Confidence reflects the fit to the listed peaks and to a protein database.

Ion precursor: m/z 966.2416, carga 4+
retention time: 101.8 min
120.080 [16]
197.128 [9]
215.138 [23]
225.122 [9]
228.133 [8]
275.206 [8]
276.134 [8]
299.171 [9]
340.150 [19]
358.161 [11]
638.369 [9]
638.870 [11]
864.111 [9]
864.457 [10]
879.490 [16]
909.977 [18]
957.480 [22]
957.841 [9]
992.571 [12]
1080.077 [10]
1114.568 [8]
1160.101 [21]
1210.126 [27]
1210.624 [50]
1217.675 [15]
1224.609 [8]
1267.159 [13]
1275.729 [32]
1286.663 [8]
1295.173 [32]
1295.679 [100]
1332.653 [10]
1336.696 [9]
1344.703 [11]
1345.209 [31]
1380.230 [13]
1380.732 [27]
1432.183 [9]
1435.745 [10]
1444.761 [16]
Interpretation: EIDFQENVQAVGITC[Carbamidomethyl]AQLFHNTAPSVLYEQALKK
Estimated confidence: probable, 90%
Modifications: carbamidomethylation on C15
Theoretical neutral mass: 3860.9407 Da
Backbone bonds with an ion: 9 of 33
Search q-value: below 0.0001
Protein match: phosphoenolpyruvate carboxykinase (ATP) (TGME49_289650, A0A125YIU8)
Protein positions: 147-180
Organism: Toxoplasma gondii
Observed mass: 3860.937 Da
Residues the ladder does not order: E1-D3, F4-Q9, G12-I13, T14-A23, P24-V26, Y28-L32
Fragment ions:
- 120.080: imm F
- 215.138: a2
- 225.122: b2-H2O
- 228.133: int. AVG
- 275.206: y2
- 299.171: int. VQA
- 340.150: b3-H2O
- 358.161: b3
- 638.369: y11++
- 638.870: y11++ M+1
- 879.490: y7
- 992.571: y8
- 1210.126: y21++
- 1210.624: y21++ M+1
- 1275.729: y11
- 1286.663: y23-NH3++
- 1295.173: y23++
- 1344.703: y24++
- 1345.209: y24++ M+1
- 1380.230: y25++
- 1380.732: y25++ M+1
- 1435.745: y26-NH3++

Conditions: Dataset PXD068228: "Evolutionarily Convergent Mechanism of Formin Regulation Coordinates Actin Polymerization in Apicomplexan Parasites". This one is from Toxoplasma gondii ME49. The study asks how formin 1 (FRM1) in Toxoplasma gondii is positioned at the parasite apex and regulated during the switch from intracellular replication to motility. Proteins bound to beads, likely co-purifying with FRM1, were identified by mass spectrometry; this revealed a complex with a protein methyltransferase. Conditions of this sample: strain: ME49; extract: in-gel tryptic digest. Protein cleavage by trypsin. Spectra from Orbitrap Eclipse.